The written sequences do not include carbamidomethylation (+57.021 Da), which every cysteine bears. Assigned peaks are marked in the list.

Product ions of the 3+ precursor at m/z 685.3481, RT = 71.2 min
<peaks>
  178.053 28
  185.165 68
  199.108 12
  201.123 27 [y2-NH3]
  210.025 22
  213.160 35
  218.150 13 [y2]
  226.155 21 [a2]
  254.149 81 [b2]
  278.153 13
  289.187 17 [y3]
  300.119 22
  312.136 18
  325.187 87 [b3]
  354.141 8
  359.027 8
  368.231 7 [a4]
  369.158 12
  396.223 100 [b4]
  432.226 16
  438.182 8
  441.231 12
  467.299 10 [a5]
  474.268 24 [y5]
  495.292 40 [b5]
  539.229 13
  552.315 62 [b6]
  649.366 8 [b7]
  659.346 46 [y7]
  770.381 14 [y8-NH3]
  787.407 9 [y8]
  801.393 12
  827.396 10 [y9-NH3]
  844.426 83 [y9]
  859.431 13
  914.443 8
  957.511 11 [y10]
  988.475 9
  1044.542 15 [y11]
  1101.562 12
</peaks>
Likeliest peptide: [+26.0157]-VQAAVGPMTESLGQGQGQAAK
Match probability: 0.90
Not ruled out: n/a
Protein: Apolipoprotein A-II (LOC106605687, A0A1S3RYP1)
Position in protein: 93-113
Residues whose order the peaks leave open: V1-Q2, M8-E10, G15-Q16, G17-Q18, A20-K21

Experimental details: Species sampled: Salmo salar. Conditions of this sample: material: blood plasma. Digestion protease: trypsin. The measurements were made on Q Exactive.